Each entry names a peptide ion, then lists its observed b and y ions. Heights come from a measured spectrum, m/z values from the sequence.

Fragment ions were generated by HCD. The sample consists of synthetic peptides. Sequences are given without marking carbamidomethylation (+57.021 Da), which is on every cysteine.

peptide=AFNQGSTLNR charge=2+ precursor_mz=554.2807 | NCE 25
m=175.119 i=6 y_1; m=219.113 i=39 b_2; m=289.162 i=15 y_2; m=333.156 i=17 b_3; m=388.206 i=5 y_7(2+);
m=402.246 i=11 y_3; m=445.228 i=60 y_8(2+); m=461.214 i=15 b_4; m=503.294 i=17 y_4; m=518.236 i=4 b_5;
m=518.762 i=14 y_9(2+); m=590.326 i=21 y_5; m=605.268 i=1 b_6; m=647.347 i=100 y_6; m=775.406 i=30 y_7;
m=889.449 i=40 y_8

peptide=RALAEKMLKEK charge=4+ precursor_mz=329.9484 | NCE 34
m=147.113 i=22 y_1; m=228.146 i=100 b_2; m=276.155 i=17 y_2; m=341.230 i=43 b_3; m=388.739 i=5 y_6(2+);
m=400.726 i=4 b_7(2+); m=404.250 i=14 y_3; m=412.267 i=16 b_4; m=517.334 i=18 y_4; m=541.309 i=9 b_5;
m=648.375 i=20 y_5; m=669.404 i=5 b_6; m=776.470 i=8 y_6

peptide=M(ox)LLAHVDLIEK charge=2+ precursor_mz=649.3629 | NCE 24
m=147.113 i=38 y_1; m=261.127 i=71 b_2; m=276.155 i=50 y_2; m=374.211 i=87 b_3; m=389.239 i=10 y_3;
m=427.243 i=10 y_7(2+); m=445.248 i=24 b_4; m=455.247 i=6 b_8(2+); m=462.761 i=10 y_8(2+); m=502.324 i=39 y_4;
m=511.789 i=3 b_9(2+); m=519.303 i=44 y_9(2+); m=575.845 i=9 y_10(2+); m=576.310 i=3 b_10(2+); m=582.307 i=19 b_5;
m=681.375 i=15 b_6; m=716.419 i=31 y_6; m=796.402 i=30 b_7; m=853.478 i=71 y_7; m=909.486 i=23 b_8;
m=924.515 i=100 y_8; m=1022.570 i=38 b_9; m=1037.599 i=58 y_9; m=1150.683 i=5 y_10; m=1151.613 i=29 b_10

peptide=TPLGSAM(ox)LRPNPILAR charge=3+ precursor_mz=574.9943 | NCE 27
m=175.119 i=2 y_1; m=199.108 i=15 b_2; m=312.192 i=11 b_3; m=342.214 i=1 y_6(2+); m=369.213 i=4 b_4;
m=456.245 i=2 b_5; m=468.791 i=2 y_8(2+); m=472.255 i=2 b_9(2+); m=525.333 i=3 y_9(2+); m=598.850 i=4 y_10(2+);
m=634.369 i=9 y_11(2+); m=677.885 i=18 y_12(2+); m=706.396 i=100 y_13(2+); m=762.938 i=61 y_14(2+); m=780.473 i=3 y_7;
m=811.464 i=7 y_15(2+)

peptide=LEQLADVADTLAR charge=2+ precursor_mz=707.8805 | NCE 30
m=175.119 i=6 y_1; m=243.134 i=33 b_2; m=246.156 i=6 y_2; m=359.240 i=4 y_3; m=371.193 i=71 b_3;
m=460.288 i=23 y_4; m=484.277 i=12 b_4; m=555.314 i=5 b_5; m=575.315 i=21 y_5; m=586.817 i=3 y_11(2+);
m=646.352 i=57 y_6; m=670.341 i=4 b_6; m=745.420 i=35 y_7; m=769.409 i=1 b_7; m=860.447 i=70 y_8;
m=931.484 i=100 y_9; m=1044.568 i=44 y_10; m=1172.627 i=16 y_11; m=1301.670 i=2 y_12

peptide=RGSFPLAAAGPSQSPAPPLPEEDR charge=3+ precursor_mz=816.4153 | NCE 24
m=175.119 i=2 y_1; m=290.146 i=2 y_2; m=323.146 i=1 y_5(2+); m=365.206 i=2 b_7(2+); m=400.724 i=4 b_8(2+);
m=428.214 i=1 y_7(2+); m=436.243 i=3 b_9(2+); m=448.230 i=5 b_4; m=464.754 i=3 b_10(2+); m=476.740 i=100 y_8(2+);
m=512.259 i=2 y_9(2+); m=556.796 i=2 b_12(2+); m=560.785 i=18 y_10(2+); m=604.301 i=8 y_11(2+); m=620.825 i=4 b_13(2+);
m=645.284 i=25 y_5; m=664.341 i=45 b_14(2+); m=712.868 i=3 b_15(2+); m=729.404 i=10 b_7; m=748.386 i=10 b_16(2+);
m=760.373 i=8 y_14(2+); m=788.884 i=6 y_15(2+); m=796.913 i=2 b_17(2+); m=800.441 i=14 b_8; m=824.402 i=2 y_16(2+);
m=845.439 i=2 b_18(2+); m=855.421 i=6 y_7; m=871.478 i=21 b_9; m=901.981 i=4 b_19(2+); m=928.500 i=19 b_10;
m=952.473 i=36 y_8; m=1023.511 i=4 y_9; m=1112.585 i=4 b_12; m=1120.563 i=41 y_10; m=1207.595 i=11 y_11;
m=1240.643 i=6 b_13; m=1327.675 i=14 b_14; m=1495.765 i=14 b_16; m=1519.739 i=1 y_14

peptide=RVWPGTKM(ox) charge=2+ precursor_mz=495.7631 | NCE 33
m=166.053 i=88 y_1; m=256.177 i=11 b_2; m=294.148 i=32 y_2; m=395.196 i=6 y_3; m=413.240 i=2 b_7(2+);
m=442.256 i=97 b_3; m=452.217 i=6 y_4; m=539.309 i=6 b_4; m=549.270 i=37 y_5; m=596.330 i=69 b_5;
m=697.378 i=100 b_6; m=735.349 i=3 y_6; m=825.473 i=78 b_7